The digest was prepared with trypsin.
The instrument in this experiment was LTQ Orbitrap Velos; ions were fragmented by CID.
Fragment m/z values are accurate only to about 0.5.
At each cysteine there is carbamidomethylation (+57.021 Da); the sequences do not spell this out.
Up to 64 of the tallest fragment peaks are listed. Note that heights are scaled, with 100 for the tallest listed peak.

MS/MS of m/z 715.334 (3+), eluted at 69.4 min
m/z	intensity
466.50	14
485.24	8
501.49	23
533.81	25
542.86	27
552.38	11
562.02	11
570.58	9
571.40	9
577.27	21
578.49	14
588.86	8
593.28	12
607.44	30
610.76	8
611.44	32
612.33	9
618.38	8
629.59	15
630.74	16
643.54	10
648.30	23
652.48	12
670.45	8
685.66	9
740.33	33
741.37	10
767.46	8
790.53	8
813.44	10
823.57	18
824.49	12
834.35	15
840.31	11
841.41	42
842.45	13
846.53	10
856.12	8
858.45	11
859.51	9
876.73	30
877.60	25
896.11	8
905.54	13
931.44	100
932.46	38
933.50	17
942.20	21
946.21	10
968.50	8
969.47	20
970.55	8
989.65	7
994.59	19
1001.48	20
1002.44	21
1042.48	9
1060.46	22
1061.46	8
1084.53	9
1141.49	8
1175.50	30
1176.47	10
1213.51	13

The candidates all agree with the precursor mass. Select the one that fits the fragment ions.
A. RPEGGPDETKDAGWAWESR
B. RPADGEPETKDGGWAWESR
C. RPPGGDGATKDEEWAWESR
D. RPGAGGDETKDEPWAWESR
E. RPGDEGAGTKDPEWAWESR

Choose D, RPGAGGDETKDEPWAWESR.

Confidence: almost certain, 99%
Peak assignments: 485.24 [b10(2+)], 542.86 [b11(2+)], 577.27 [y4], 593.28 [b7-18], 607.44 [b12(2+)], 611.44 [b7], 612.33 [b7 isotope], 648.30 [y5], 652.48 [y10(2+)], 740.33 [b8], 741.37 [b8 isotope], 767.46 [y12(2+)], 834.35 [y6], 841.41 [b9], 842.45 [b9 isotope], 931.44 [y7], 932.46 [y7 isotope], 942.20 [b17(2+)], 946.21 [y17(2+)], 969.47 [b10], 970.55 [b10 isotope], 994.59 [y18(2+)], 1042.48 [y8-18], 1060.46 [y8], 1061.46 [y8 isotope], 1084.53 [b11], 1175.50 [y9], 1176.47 [y9 isotope], 1213.51 [b12]